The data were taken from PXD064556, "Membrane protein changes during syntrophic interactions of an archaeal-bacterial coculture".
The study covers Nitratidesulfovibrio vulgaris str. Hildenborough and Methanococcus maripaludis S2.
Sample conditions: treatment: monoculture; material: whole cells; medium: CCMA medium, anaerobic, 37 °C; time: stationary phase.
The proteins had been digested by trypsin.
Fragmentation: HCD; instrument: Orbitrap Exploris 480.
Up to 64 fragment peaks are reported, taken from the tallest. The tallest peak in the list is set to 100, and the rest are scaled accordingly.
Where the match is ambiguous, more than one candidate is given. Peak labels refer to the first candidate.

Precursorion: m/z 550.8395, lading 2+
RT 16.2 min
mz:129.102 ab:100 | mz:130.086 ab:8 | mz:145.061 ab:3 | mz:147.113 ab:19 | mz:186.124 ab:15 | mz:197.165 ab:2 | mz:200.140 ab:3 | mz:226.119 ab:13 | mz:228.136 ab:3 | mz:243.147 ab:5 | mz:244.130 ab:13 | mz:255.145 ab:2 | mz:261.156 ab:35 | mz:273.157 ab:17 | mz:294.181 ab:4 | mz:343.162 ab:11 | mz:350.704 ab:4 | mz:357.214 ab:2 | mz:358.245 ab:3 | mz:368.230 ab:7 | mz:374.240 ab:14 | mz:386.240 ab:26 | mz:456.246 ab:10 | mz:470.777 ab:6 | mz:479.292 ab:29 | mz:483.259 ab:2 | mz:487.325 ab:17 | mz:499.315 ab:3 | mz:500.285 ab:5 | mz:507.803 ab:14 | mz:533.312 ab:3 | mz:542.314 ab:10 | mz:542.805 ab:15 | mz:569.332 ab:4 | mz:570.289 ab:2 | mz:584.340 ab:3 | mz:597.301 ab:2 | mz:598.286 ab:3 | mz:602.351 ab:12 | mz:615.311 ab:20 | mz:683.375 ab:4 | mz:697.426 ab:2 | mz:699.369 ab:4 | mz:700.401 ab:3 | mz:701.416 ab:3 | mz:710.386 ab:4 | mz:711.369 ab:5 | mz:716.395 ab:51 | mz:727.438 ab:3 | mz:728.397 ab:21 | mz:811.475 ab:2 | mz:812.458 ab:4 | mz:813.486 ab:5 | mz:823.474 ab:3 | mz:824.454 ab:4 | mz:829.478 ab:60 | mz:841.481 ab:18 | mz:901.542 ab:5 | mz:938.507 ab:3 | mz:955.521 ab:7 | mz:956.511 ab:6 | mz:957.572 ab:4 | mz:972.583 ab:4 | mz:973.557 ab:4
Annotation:
y_1-18: 129.10
y_1-17: 130.09
y_1: 147.11
b_2: 200.14
y_2-18: 243.15
y_2-17: 244.13
y_2: 261.16
y_3-17: 357.21
y_3: 374.24
y_5-18: 584.34
y_5: 602.35
y_6: 701.42
b_7: 727.44
y_8: 901.54
y_9: 972.58
Candidate: KASIVVELNK - 99%
Elemental formula: C49H89N13O15
Monoisotopic mass: 1099.6601 Da
Mass error: +3.9 ppm
Protein match: Prephenate dehydratase (pheA, Q6LX25)
Residues: 189-198
Protein's organism: Methanococcus maripaludis
Order not fixed by the main ion series: S3-I4, V6-E7
Likely interfering peptide: SGKINDLLNK, 2+, precursor 551.32. Ions: b_2 145.06, b_3 273.16, b_4 386.24, y_4 487.33, b_5 500.29, b_6 615.31, y_6 716.40, b_7 728.40, y_7 829.48, b_8 841.48, b_9 955.52, y_8 957.57